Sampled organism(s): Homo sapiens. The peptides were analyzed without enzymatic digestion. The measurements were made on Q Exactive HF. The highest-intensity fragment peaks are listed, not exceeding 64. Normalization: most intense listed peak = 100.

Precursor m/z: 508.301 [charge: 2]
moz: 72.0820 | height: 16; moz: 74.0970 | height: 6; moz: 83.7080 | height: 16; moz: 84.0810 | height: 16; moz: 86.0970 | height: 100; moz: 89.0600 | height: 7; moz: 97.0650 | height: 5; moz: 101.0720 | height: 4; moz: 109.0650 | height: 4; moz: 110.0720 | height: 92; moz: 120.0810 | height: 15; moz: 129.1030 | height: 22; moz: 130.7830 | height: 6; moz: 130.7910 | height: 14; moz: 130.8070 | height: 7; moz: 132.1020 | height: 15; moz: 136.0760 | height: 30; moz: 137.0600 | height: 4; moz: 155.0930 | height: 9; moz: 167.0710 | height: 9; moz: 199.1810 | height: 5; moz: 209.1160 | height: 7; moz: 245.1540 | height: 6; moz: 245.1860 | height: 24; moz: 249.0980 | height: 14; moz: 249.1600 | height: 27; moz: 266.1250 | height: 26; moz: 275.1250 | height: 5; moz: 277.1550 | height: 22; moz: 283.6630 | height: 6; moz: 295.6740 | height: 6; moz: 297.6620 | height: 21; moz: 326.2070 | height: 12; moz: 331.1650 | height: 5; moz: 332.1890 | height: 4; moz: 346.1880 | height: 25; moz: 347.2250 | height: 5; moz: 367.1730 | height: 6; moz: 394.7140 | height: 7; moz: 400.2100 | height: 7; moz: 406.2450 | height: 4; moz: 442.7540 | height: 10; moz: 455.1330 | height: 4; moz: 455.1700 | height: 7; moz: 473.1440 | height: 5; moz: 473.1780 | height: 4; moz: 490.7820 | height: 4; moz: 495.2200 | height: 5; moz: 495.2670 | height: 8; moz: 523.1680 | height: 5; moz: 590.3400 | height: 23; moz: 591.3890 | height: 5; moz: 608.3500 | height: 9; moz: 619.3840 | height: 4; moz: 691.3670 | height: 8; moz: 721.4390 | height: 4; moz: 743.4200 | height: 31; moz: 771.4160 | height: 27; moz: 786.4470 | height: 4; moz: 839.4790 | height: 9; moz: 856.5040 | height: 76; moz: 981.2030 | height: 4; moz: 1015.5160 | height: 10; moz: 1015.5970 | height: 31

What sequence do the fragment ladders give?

Precursor record: m/z 508.301 | charge 2+ | neutral mass 1014.587 Da.

Reading the b ions from the N-terminus, with a proton (1.007) as the start:
b2 266.1250: +265.1177 = tentatively H + Q, order unknown
b3 367.1730: +101.0480 = T
b4 495.2670: +128.0940 = K
b5 608.3500: +113.0830 = L/I
b6 771.4160: +163.0660 = Y
The last b ion falls 226.17 short of MH+ minus water, which corresponds to perhaps L/I + L/I

What the steps support is {265.1177}TKLY{226.17}; they leave the rest open. L = Leu or Ile.

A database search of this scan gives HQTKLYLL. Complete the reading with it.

265.1177 = HQ (calculated 265.117)
226.17 = LL (calculated 226.168)
Calculated mass 1014.586 Da; observed 1014.587 Da.

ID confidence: 99%
Annotation:
| m/z | ion |
|---|---|
| 84.0810 | immonium K-NH3 |
| 86.0970 | immonium L/I |
| 101.0720 | immonium Q |
| 110.0720 | immonium H |
| 132.1020 | y1 |
| 136.0760 | immonium Y |
| 245.1860 | y2 |
| 249.0980 | b2-NH3 |
| 249.1600 | internal LY-CO |
| 266.1250 | b2 |
| 277.1550 | internal LY |
| 295.6740 | b5-H2O^2 |
| 367.1730 | b3 |
| 442.7540 | b7^2 |
| 495.2670 | b4 |
| 590.3400 | b5-H2O |
| 608.3500 | b5 |
| 743.4200 | a6 |
| 771.4160 | b6 |
| 1015.5970 | p |